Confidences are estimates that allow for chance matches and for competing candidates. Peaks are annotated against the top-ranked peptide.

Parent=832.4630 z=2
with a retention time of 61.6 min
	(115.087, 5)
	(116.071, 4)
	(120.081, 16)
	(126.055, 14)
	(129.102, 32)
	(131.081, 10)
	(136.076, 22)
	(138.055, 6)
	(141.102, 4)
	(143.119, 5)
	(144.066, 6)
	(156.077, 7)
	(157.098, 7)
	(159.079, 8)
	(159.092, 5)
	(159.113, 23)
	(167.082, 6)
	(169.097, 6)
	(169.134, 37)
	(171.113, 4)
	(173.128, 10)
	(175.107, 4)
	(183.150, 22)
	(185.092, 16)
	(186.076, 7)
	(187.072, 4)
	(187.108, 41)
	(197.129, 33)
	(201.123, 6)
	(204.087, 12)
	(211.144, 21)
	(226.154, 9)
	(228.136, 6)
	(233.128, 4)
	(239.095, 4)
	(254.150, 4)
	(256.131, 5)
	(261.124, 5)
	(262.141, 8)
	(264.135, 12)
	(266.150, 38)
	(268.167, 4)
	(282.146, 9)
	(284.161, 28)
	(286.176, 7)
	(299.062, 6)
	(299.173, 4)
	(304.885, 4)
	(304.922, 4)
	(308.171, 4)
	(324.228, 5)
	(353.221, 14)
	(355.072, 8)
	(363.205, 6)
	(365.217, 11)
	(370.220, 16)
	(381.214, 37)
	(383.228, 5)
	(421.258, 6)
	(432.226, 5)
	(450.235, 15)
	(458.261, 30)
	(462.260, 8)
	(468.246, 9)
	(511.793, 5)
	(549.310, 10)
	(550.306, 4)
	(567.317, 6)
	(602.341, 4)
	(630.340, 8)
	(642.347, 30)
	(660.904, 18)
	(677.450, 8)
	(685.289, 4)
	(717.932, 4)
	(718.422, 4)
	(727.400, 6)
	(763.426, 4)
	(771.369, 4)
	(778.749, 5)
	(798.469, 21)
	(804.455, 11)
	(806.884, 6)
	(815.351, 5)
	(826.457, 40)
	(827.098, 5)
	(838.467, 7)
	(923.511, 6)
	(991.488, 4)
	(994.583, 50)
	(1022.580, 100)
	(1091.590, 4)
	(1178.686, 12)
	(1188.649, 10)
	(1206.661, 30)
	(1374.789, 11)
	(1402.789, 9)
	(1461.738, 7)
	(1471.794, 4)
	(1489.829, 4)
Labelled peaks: 175.11 y(2)+ +VG | 262.14 y(3)+ +S | 458.26 y(5)+ +PV | 642.35 y(7)+ +PS | 838.47 y(9)+ +PV | 370.22 b(3)+ +VNR | 630.34 b(5)+ +PY | 826.46 b(7)+ +PV | 923.51 b(8)+ +P | 462.26 b(8)++ | 1022.58 b(9)+ +V | 511.79 b(9)++ | 1206.66 b(11)+ +PS | 1402.79 b(13)+ +PV | 1489.83 b(14)+ +S | 157.10 y(2)-H2O+ | 1188.65 b(11)-H2O+ | 1471.79 b(14)-H2O+ | 602.34 a(5)+ | 994.58 a(9)+ | 1374.79 a(13)+ | 264.14 PSP-H2O internal | 266.15 VPS-H2O internal | 268.17 VSV-H2O internal | 282.15 PSP internal | 284.16 VPS internal | 286.18 VSV internal | 381.21 PVPS internal | 383.23 PVSV internal | 468.25 PSPVS internal | 567.32 PSPVSV internal | 136.08 imm. Y
Proposed peptide: VNRPYPVPVPSPVSVG - 0.99
PTMs: none | Elemental formula: C77H122N20O21 | Share of listed intensity explained: 47% | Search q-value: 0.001 | Source protein: Uncharacterized protein (HERILL_LOCUS8684, A0A7R8URU7) | Protein positions: 387-402 | Taxon: Hermetia illucens

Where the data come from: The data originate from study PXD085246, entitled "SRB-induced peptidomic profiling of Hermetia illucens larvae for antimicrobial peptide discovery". The origin of the sample is Hermetia illucens. The sample: material: whole larvae; time: fifth-instar larvae, 24 h after challenge; treatment: untreated control; extract: 8 M urea lysate, ultrafiltration filtrate (peptides). Digestion: none; peptides measured without protease treatment. Tandem mass spectra were obtained on Q Exactive HF-X by means of HCD fragmentation.